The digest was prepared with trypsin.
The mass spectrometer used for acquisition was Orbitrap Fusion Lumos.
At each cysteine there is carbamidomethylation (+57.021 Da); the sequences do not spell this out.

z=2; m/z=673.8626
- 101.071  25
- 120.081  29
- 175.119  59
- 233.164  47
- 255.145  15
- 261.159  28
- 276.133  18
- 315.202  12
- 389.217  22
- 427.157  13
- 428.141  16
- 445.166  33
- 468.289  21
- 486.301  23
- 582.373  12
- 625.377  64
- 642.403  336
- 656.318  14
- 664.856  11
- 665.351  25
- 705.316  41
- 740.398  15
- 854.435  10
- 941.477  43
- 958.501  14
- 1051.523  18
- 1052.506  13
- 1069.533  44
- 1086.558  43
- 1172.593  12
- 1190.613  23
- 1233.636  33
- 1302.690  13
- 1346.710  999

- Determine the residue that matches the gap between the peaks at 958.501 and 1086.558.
  The spacing comes out at 128.057. That corresponds to glutamine (Q), residue mass 128.059.

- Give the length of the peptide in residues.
  A total of 11 residues.

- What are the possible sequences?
  LFQSNDPTLRR (prob. 99%)

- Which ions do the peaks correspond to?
  * 101.071 = immonium Q
* 120.081 = immonium F
* 175.119 = y(1)
* 233.164 = a(2)
* 261.159 = b(2)
* 276.133 = internal-FQ
* 389.217 = b(3)
* 445.166 = internal-QSND
* 468.289 = internal-PTLR
* 625.377 = y(5)-NH3
* 642.403 = y(5)
* 664.856 = precursor-H2O++
* 665.351 = precursor-NH3++
* 705.316 = b(6)
* 740.398 = y(6)-NH3
* 854.435 = y(7)-NH3
* 941.477 = y(8)-NH3
* 958.501 = y(8)
* 1069.533 = y(9)-NH3
* 1086.558 = y(9)
* 1172.593 = b(10)
* 1233.636 = y(10)
* 1346.710 = precursor

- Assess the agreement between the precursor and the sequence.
  Calculated m/z 673.8624 implies an error of +0.3 ppm.

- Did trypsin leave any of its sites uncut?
  1 missed, following R10.